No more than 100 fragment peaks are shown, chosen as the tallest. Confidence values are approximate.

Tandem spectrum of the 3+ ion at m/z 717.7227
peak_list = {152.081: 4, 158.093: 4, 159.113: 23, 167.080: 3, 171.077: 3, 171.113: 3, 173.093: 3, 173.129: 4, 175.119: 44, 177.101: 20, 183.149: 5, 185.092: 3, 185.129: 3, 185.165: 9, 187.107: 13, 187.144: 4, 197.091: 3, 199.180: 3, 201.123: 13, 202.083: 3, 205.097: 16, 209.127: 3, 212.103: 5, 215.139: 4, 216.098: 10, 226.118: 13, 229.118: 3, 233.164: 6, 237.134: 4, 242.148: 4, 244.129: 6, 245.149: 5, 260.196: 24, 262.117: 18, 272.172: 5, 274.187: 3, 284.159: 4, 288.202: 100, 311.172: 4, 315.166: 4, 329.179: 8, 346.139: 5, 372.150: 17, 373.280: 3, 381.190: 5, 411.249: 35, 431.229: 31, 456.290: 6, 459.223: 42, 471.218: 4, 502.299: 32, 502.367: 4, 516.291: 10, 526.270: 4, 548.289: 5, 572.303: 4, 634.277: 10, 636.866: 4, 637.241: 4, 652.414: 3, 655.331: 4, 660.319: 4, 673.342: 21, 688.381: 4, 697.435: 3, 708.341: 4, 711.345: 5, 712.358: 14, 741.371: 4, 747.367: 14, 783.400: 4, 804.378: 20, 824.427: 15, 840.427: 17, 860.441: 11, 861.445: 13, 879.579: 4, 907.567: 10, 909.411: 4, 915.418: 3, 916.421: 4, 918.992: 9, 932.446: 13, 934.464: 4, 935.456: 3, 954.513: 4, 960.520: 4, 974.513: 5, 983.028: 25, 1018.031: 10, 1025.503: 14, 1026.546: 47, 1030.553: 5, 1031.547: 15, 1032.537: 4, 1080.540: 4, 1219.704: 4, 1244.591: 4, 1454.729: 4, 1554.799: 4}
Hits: {"VSGALIRPLPSQQMFDHVR": "very high"}
Chemical formula: C95H155N29O26S | Mass error: +2.0 ppm | Explained intensity: 36% | Bonds covered: 13 of 18 | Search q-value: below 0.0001 | Source protein: Protein disulfide-isomerase TMX3 (Tmx3, Q8BXZ1) | Residues: 132-150
Peak assignments: 158.09 is y(1)-NH3, 159.11 is a(2), 175.12 is y(1), 187.11 is b(2), 216.10 is int(SGA), 226.12 is b(3)-H2O, 242.15 is int(GAL), 244.13 is b(3), 274.19 is y(2), 315.17 is b(4), 329.18 is int(SGAL), 411.25 is y(3), 526.27 is y(4), 655.33 is y(5)-H2O, 673.34 is y(5), 697.44 is b(7), 804.38 is y(6), 879.58 is a(9), 907.57 is b(9), 915.42 is y(7)-NH3, 916.42 is y(7)-NH3 iso1, 918.99 is y(15)^2, 932.45 is y(7), 954.51 is y(16)^2, 974.51 is y(17)-NH3^2, 983.03 is y(17)^2, 1018.03 is y(18)-NH3^2, 1026.55 is y(18)^2, 1219.70 is b(12), 1244.59 is y(10), 1454.73 is y(12)
Another precursor seems to contribute: GFGFGQGAGALVHSE (2+), giving 205.10 is b(2), 262.12 is b(3), 372.15 is y(3), 471.22 is y(4), 712.36 is y(7), 783.40 is y(8), 1025.50 is y(11)

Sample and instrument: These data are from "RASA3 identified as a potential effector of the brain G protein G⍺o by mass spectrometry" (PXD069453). Material from Mus musculus was analysed. Sample conditions: material: whole brain lysate immunoprecipitate; treatment: anti-Gαo IP, GDP; dose: 100 µM nucleotide; extract: gel plug in-gel tryptic digest. enzyme=trypsin. Recorded on Q Exactive Plus.